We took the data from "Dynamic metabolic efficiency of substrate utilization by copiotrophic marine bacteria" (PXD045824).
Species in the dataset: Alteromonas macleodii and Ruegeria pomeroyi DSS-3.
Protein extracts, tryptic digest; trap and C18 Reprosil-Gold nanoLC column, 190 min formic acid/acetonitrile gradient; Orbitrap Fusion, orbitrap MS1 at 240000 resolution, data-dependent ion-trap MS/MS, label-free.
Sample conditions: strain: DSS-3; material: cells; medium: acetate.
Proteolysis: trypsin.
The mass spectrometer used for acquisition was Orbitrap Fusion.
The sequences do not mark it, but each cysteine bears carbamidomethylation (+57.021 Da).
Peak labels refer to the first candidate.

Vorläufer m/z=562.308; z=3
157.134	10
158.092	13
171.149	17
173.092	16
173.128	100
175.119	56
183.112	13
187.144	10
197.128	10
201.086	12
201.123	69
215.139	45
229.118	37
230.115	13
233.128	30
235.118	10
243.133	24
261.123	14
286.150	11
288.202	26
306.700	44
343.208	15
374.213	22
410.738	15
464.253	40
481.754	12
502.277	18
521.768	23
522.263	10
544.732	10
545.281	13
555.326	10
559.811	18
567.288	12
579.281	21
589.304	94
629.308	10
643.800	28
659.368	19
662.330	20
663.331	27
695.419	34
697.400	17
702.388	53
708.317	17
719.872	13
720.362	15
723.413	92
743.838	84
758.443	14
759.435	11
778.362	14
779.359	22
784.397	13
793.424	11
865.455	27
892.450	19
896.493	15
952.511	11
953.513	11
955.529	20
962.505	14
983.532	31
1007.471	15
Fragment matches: y1-NH3 158.092; a2 171.149; y1 175.119; y2-NH3 286.150; y3 374.213; b8²⁺ 410.738; y8²⁺ 481.754; y4 502.277; b5 555.326; y5 589.304; a7 695.419; y6 702.388; b7 723.413; y14²⁺ 793.424; y7 865.455; a9 955.529; y8 962.505; b9 983.532
Interpretation: VVERAPAPYLSQAQR [almost certain]
Formula: C74H121N23O22
Theoretical neutral mass: 1683.9057 Da
Share of listed intensity explained: 35%
Protein match: Pyruvate carboxylase (pyc, Q5LU87)
Residues: 241-255
Taxon: Ruegeria pomeroyi
Residues whose order the peaks leave open: V2-A5, P6-A7, A13-Q14